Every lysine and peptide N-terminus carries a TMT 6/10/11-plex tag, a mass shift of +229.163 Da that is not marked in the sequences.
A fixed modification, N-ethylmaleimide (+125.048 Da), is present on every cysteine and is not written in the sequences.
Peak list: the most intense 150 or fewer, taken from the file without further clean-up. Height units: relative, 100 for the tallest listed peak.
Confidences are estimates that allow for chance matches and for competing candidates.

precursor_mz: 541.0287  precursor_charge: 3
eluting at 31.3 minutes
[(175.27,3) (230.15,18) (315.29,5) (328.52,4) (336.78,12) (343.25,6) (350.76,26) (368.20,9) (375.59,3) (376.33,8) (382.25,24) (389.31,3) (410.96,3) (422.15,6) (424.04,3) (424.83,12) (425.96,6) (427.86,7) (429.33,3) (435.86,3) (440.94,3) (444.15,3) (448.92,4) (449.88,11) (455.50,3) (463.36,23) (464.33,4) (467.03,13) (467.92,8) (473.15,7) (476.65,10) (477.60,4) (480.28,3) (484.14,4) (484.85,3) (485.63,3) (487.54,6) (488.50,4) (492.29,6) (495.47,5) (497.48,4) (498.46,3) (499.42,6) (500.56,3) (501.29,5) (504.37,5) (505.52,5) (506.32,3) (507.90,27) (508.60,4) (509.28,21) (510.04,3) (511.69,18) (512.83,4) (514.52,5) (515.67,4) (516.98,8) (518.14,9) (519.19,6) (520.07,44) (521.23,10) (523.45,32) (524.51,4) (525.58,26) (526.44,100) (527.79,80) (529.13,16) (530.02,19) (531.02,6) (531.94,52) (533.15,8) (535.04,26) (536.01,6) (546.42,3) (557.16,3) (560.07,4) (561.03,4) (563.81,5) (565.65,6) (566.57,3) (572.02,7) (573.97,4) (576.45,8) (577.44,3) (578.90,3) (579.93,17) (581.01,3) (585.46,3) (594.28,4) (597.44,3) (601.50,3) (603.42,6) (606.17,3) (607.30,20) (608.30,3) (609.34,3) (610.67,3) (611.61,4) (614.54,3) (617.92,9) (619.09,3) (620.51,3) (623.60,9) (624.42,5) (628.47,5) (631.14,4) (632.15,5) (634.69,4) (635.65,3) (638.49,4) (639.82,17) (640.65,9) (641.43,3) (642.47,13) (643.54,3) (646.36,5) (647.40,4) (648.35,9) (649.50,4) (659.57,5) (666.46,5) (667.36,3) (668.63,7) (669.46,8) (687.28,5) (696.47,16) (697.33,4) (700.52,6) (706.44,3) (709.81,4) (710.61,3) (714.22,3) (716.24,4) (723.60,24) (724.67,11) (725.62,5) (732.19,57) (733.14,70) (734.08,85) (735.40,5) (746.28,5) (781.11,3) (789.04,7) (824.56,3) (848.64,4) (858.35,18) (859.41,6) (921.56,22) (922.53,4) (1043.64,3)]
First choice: LKPTFISK (prob. 0.90)
PTMs: only the fixed ones
Chemical formula: C69[13C]12H136N13[15N]3O17
Calculated monoisotopic mass: 1620.0583 Da
Error: +3.7 ppm
Matched intensity: 16%
Bonds covered: 7 of 7
Source protein: Cardiolipin synthase (CMP-forming) (Crls1, Q80ZM8)
Taxon: Mus musculus
Assignments:
y1	376.33
y2	463.36
y3	576.45
y4	723.60
y5	824.56
y6	921.56
y7(2+)	639.82
b1	343.25
b2	700.52
b2(2+)	350.76
b4(2+)	449.88
b5(2+)	523.45
b6(2+)	579.93
b7(2+)	623.60
y2 M+1	464.33
y3 M+1	577.44
y4 M+1	724.67
y6 M+1	922.53

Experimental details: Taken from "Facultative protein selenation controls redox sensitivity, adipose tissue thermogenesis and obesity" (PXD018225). Organism of origin: Mus musculus. For digestion, trypsin was used. The instrument in this experiment was LTQ Orbitrap Velos; ions were fragmented by CID. Fragment masses are of low resolution, good to about 0.5 m/z.